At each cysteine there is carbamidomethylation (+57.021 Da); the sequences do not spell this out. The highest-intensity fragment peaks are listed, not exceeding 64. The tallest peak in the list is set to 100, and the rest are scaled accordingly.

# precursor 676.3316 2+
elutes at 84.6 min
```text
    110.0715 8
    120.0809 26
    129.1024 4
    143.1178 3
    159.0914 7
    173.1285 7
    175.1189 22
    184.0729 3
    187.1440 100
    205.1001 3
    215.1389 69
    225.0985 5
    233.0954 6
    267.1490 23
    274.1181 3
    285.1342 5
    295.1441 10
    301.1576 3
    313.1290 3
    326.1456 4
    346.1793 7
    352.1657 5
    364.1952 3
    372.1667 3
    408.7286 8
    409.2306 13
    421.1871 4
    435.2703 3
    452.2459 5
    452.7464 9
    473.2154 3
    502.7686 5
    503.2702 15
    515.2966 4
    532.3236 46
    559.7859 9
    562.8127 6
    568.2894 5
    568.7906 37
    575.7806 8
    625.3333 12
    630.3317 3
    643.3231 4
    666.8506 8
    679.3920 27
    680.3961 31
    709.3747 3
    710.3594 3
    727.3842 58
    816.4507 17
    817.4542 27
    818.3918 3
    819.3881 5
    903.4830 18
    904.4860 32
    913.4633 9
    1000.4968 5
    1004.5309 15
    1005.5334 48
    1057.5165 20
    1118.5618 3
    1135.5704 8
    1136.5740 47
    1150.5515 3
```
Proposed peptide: FFGSWPNLNNR [high, 99%]
Mods: none
Chemical formula: C63H86N18O16
Intensity explained: 22%
Organism: Phaffia rhodozyma
Measured neutral mass: 1350.649 Da
Order taken from the database: N7-N10
Identified fragments: 175.1189 -> y(1), 630.3317 -> y(5), 727.3842 -> y(6), 364.1952 -> y(6) 2+, 913.4633 -> y(7), 1000.4968 -> y(8), 1057.5165 -> y(9), 295.1441 -> b(2), 352.1657 -> b(3), 710.3594 -> y(6)-NH3, 421.1871 -> b(4)-H2O, 267.1490 -> a(2), 120.0809 -> Imm-F, 159.0914 -> Imm-W

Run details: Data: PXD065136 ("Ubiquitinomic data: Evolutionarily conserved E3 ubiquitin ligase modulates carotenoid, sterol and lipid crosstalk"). Sample from Phaffia rhodozyma. Recorded for this sample: strain: CBS 6938; genotype: wild type; material: cells; time: 12 h culture; extract: K-ε-GG ubiquitin remnant peptide enrichment. Cleaved with trypsin. Spectra were acquired by HCD fragmentation; the instrument was Q Exactive HF-X.